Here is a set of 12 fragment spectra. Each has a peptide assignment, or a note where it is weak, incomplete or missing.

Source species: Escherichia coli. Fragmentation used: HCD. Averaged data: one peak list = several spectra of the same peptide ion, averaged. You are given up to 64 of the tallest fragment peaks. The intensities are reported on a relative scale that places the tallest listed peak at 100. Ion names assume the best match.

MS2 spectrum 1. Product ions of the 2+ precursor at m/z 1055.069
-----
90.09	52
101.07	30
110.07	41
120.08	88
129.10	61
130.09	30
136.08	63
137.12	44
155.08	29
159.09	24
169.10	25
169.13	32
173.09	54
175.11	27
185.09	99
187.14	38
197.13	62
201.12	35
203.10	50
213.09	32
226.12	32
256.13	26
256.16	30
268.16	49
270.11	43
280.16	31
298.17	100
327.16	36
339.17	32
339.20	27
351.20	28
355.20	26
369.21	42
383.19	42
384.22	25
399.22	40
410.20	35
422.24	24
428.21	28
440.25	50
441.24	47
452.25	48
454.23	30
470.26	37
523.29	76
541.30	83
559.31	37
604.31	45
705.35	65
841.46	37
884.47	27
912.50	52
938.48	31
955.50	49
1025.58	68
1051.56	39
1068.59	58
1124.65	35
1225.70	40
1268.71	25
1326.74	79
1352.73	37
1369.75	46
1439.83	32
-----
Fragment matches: [(203.10, "b2"), (559.31, "b6"), (185.09, "b2-H2O"), (298.17, "b3-H2O"), (399.22, "b4-H2O"), (470.26, "b5-H2O"), (541.30, "b6-H2O"), (175.11, "a2"), (136.08, "imm(Y)")]
Interpretation: TTLTAAITT[Carbamyl]VLAK[Carbamyl]TYGGAAR[Carbamyl]
Probability correct: 60%

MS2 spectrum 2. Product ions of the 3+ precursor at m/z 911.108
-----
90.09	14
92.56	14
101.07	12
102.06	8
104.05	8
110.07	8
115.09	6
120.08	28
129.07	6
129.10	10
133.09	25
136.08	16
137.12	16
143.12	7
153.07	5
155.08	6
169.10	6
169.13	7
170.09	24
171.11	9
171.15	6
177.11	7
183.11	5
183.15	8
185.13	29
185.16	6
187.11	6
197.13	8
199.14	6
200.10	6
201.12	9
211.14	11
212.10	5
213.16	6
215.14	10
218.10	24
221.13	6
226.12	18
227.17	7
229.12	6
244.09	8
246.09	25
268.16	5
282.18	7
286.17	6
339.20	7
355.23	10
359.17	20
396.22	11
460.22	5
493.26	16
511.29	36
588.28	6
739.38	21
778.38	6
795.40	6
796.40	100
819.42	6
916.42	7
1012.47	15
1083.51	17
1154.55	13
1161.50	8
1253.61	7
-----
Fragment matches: [(246.09, "b2"), (359.17, "b3"), (460.22, "b4"), (588.28, "b6"), (1161.50, "b12"), (218.10, "a2"), (101.07, "imm(Q)"), (104.05, "imm(M)")]
Interpretation: NMITGAAQMDGAILVVAATDGPMPQ[Deamidated]TR[Deamidated]
Probability correct: 55%

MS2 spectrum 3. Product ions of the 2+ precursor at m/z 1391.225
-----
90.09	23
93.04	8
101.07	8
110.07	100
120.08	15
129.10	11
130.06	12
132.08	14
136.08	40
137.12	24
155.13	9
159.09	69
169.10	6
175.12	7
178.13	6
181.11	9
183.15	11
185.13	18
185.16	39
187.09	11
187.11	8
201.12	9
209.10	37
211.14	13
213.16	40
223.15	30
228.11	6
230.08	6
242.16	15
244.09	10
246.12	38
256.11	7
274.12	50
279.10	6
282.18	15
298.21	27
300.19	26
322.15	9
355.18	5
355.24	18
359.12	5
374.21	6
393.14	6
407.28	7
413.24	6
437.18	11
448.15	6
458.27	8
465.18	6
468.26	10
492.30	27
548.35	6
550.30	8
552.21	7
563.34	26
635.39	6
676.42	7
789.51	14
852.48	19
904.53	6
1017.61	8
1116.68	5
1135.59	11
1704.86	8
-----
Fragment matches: [(155.13, "y1"), (242.16, "y2"), (355.24, "y3"), (492.30, "y4"), (563.34, "y5"), (676.42, "y6"), (789.51, "y7"), (904.53, "y8"), (1017.61, "y9"), (1116.68, "y10"), (213.16, "b2"), (300.19, "b3"), (137.12, "y1-H2O"), (282.18, "b3-H2O"), (468.26, "b4-H2O"), (185.16, "a2"), (169.10, "int. VS-H2O"), (181.11, "int. AH-CO"), (185.13, "int. IA"), (187.11, "int. VS"), (201.12, "int. IS"), (209.10, "int. AH"), (230.08, "int. DN"), (244.09, "int. NE"), (246.12, "int. SW-CO"), (256.11, "int. SW-H2O"), (274.12, "int. SW"), (279.10, "int. YD"), (298.21, "int. LIA"), (359.12, "int. DNE"), (393.14, "int. YDN"), (413.24, "int. DLIA"), (437.18, "int. SWY"), (465.18, "int. WYD"), (552.21, "int. SWYD"), (110.07, "imm(H)"), (136.08, "imm(Y)"), (159.09, "imm(W)")]
Interpretation: LVSWYDNETGYSNK[Label:13C(6)15N(2)]VLDLIAHISK[Label:13C(6)15N(2)]
Probability correct: 99%
Bonds covered: 12 of 23

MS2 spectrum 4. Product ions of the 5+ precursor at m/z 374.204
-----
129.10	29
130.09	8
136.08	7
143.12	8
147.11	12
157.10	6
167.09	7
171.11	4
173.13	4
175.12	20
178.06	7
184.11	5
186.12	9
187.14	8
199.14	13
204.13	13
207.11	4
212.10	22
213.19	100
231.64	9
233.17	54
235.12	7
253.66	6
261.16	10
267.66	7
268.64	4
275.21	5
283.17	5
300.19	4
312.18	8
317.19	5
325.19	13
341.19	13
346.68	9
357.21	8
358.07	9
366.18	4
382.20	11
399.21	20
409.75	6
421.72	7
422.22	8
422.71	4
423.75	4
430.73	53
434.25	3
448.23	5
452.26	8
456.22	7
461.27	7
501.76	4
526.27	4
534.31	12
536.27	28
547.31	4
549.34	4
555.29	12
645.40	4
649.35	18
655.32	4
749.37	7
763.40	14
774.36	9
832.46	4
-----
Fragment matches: [(147.11, "y1"), (204.13, "y2"), (341.19, "y3"), (456.22, "y4"), (555.29, "y5"), (346.68, "y6^2+"), (749.37, "y7"), (283.17, "b7^3+"), (129.10, "y1-H2O"), (130.09, "y1-NH3"), (186.12, "y2-H2O"), (501.76, "y10-H2O^2+")]
Interpretation: TK[Propionamide]PHVNVGTIGHVDHGK
Probability correct: 90%
Bonds covered: 8 of 16

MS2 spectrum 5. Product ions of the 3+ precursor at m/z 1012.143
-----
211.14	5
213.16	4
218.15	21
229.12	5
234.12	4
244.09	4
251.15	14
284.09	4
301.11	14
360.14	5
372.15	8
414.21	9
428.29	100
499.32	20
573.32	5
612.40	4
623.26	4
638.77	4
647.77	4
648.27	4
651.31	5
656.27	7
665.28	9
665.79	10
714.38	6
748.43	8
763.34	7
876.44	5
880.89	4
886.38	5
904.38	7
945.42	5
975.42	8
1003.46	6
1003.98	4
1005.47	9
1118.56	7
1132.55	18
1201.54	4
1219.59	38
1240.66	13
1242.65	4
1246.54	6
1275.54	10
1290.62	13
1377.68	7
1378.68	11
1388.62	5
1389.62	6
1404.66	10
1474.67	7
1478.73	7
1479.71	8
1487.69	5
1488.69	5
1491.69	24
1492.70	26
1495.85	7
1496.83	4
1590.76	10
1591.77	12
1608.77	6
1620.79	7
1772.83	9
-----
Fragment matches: [(218.15, "y2"), (428.29, "y4"), (499.32, "y5"), (612.40, "y6"), (665.28, "b11^2+"), (656.27, "b11-H2O^2+"), (301.11, "int. GQD"), (372.15, "int. AGQD"), (665.79, "b11^2+ M+1")]
Interpretation: GANFDK[Hex]YAGQDIVSNASCTTNCLAPLAK
Probability correct: 60%

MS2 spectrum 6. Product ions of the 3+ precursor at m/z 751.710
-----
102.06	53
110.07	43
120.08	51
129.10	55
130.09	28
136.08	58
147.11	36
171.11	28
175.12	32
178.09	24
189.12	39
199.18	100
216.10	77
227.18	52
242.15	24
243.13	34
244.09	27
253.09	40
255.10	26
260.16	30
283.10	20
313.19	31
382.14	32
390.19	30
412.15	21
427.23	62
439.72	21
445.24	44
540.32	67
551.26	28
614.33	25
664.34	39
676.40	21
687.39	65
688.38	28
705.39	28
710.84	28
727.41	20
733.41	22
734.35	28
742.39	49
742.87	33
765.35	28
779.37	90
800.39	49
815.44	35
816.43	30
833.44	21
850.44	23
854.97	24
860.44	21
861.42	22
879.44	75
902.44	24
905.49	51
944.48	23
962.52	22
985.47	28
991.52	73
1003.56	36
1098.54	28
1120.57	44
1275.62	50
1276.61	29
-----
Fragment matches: [(189.12, "y1"), (260.16, "y2"), (445.24, "y4"), (705.39, "y6"), (171.11, "b2"), (551.26, "b5"), (664.34, "b6"), (779.37, "b7"), (390.19, "b7^2+"), (439.72, "b8^2+"), (991.52, "b9"), (1120.57, "b10"), (710.84, "b13^2+"), (242.15, "y2-H2O"), (243.13, "y2-NH3"), (313.19, "y3-H2O"), (427.23, "y4-H2O"), (816.43, "y7-NH3"), (944.48, "y8-H2O"), (860.44, "b8-H2O"), (861.42, "b8-NH3"), (102.06, "imm(E)"), (110.07, "imm(H)"), (120.08, "imm(F)")]
Interpretation: LGEHNIDVLEGNEQFINAAK[Acetyl]
Probability correct: 99%
Bonds covered: 12 of 19

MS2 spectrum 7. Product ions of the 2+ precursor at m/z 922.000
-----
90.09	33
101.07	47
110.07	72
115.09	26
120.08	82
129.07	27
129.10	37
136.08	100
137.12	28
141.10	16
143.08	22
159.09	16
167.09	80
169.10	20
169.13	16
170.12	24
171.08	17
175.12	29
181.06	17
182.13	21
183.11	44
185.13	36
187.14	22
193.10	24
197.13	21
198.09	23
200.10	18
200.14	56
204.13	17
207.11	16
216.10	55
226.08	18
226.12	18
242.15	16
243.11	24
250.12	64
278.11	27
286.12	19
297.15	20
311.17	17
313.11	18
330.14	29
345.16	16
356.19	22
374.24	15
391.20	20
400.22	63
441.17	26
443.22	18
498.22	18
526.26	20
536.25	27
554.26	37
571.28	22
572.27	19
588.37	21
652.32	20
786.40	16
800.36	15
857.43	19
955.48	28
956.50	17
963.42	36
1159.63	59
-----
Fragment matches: [(204.13, "y2"), (374.24, "y4"), (588.37, "y5"), (1159.63, "y12"), (129.07, "b2"), (216.10, "b3"), (571.28, "b6"), (955.48, "b10"), (129.10, "y1-H2O"), (198.09, "b3-H2O"), (441.17, "b5-NH3"), (554.26, "b6-NH3"), (101.07, "a2"), (200.10, "int. GAA"), (330.14, "int. SQN"), (356.19, "int. QNI"), (443.22, "int. SQNI"), (956.50, "b10 M+1")]
Interpretation: GASQNIIPSSTGAAK[hydroxyisobutyryl]AVGK
Probability correct: 85%
Bonds covered: 8 of 18

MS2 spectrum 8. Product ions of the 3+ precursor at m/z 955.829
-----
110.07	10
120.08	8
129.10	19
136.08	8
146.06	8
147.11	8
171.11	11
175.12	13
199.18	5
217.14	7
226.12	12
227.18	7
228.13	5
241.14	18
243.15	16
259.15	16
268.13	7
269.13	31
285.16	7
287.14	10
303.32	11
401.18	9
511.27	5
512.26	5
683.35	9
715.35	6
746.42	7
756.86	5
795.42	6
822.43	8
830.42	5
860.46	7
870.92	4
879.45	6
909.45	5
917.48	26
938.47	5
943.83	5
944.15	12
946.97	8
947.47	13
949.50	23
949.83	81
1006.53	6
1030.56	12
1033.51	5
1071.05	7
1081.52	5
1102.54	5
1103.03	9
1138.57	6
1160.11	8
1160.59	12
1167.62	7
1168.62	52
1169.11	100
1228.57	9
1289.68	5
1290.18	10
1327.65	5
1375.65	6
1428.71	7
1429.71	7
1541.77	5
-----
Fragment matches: [(175.12, "y1"), (746.42, "y8"), (860.46, "y9"), (917.48, "y10"), (1030.56, "y11"), (1167.62, "y12"), (1327.65, "y13"), (1428.71, "y14"), (1541.77, "y15"), (1168.62, "y22^2+"), (1160.11, "y22-NH3^2+"), (512.26, "b4-H2O"), (909.45, "b15-H2O^2+"), (949.83, "parent-H2O^3+"), (285.16, "int. LGN"), (110.07, "imm(H)"), (1169.11, "y22^2+ M+1"), (1429.71, "y14 M+1")]
Interpretation: [Carbamyl]-MLNKPVEELNIITC[Carbamidomethyl]HLGNGGSVSAIR
Probability correct: 45%
Alternative assignments: MLNK[Carbamyl]PVEELNIITC[Carbamidomethyl]HLGNGGSVSAIR, probability 40%
The peaks do not settle the modification site.

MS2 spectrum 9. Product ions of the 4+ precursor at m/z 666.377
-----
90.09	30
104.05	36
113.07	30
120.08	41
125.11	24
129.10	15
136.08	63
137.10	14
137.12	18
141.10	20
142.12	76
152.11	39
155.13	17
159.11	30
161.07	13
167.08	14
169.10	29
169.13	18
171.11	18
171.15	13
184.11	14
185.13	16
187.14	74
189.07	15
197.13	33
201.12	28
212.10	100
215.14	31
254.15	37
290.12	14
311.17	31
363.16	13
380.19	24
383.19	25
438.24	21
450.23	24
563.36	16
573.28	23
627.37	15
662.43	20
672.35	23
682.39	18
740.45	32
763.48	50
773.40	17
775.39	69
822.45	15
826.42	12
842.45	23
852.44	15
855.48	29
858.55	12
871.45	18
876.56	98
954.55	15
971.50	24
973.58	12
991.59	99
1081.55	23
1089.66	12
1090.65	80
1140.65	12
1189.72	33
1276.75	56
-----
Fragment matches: [(215.14, "b2"), (954.55, "b18^2+"), (129.10, "y1-H2O"), (197.13, "b2-H2O"), (254.15, "b3-H2O"), (187.14, "a2"), (104.05, "imm(M)"), (120.08, "imm(F)")]
Interpretation: LTGMAFR[Label:13C(6)15N(4)]VPTPNVSVVDLTVR[Label:13C(6)15N(4)]LEK
Probability correct: 60%

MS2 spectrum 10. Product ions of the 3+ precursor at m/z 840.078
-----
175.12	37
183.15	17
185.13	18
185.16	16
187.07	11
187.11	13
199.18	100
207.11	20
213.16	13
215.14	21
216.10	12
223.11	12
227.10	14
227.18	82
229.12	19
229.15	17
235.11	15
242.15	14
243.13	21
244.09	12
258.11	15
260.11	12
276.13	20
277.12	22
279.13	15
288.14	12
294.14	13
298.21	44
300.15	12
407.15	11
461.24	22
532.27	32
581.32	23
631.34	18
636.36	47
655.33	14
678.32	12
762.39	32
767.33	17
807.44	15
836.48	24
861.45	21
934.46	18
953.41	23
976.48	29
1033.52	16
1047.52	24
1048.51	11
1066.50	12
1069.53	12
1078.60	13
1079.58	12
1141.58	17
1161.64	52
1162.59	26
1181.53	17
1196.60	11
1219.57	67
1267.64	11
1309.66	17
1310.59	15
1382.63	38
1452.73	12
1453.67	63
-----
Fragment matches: [(175.12, "y1"), (636.36, "y6"), (836.48, "y8"), (1161.64, "y11"), (581.32, "y11^2+"), (223.11, "a2")]
Interpretation: YSDNGSTLSAVNF[Deamidated]PEVSLPLHGGR
Probability correct: 60%

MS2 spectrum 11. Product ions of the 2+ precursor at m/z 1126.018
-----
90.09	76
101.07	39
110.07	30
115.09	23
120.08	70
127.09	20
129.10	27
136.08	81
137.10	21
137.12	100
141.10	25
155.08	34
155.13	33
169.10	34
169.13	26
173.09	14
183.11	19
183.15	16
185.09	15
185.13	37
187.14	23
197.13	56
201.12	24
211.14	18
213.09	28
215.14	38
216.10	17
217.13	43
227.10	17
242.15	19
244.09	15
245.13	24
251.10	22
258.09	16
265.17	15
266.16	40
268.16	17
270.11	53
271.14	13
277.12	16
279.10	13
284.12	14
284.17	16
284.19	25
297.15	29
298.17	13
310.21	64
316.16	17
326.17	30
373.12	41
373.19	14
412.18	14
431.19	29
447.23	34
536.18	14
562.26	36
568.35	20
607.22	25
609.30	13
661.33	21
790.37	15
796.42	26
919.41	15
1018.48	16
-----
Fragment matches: [(155.13, "y1"), (284.17, "y2"), (447.23, "y3"), (562.26, "y4"), (661.33, "y5"), (790.37, "y6"), (919.41, "y7"), (1018.48, "y8"), (137.12, "y1-H2O"), (266.16, "y2-H2O"), (270.11, "int. DGP"), (271.14, "int. NGV"), (316.16, "int. PFA"), (373.19, "int. GPFA"), (431.19, "int. PFAD"), (120.08, "imm(F)"), (136.08, "imm(Y)")]
Interpretation: VNDGPFADFNGVVEEVDYEK[Label:13C(6)15N(2)]
Probability correct: 90%
Bonds covered: 8 of 19

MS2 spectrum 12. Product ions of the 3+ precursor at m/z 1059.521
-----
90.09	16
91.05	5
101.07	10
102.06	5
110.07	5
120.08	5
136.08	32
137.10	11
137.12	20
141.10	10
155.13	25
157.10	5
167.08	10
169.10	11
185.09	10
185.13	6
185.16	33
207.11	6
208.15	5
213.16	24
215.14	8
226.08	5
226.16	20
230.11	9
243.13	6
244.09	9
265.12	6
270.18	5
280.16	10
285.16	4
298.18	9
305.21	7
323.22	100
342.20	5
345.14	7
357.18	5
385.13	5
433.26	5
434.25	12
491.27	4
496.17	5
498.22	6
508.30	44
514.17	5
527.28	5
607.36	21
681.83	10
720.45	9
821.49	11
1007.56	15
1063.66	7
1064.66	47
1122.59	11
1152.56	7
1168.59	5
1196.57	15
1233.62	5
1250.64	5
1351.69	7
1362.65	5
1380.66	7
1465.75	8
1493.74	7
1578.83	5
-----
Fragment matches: [(110.07, "y2^2+"), (213.16, "b2"), (342.20, "b3"), (527.28, "b5"), (298.18, "y3-H2O"), (1168.59, "b11-H2O"), (1465.75, "b14-H2O"), (1578.83, "b15-H2O"), (185.16, "a2"), (102.06, "imm(E)"), (136.08, "imm(Y)")]
Interpretation: VLENAEGDRTTPSIIAYTQ[Deamidated]DGETLVGQ[Deamidated]PAK[Deamidated]
Probability correct: 45%
Alternative assignments: VLEN[Deamidated]AEGDRTTPSIIAYTQ[Deamidated]DGETLVGQPAK[Deamidated], probability 5%
The peaks do not settle the modification site.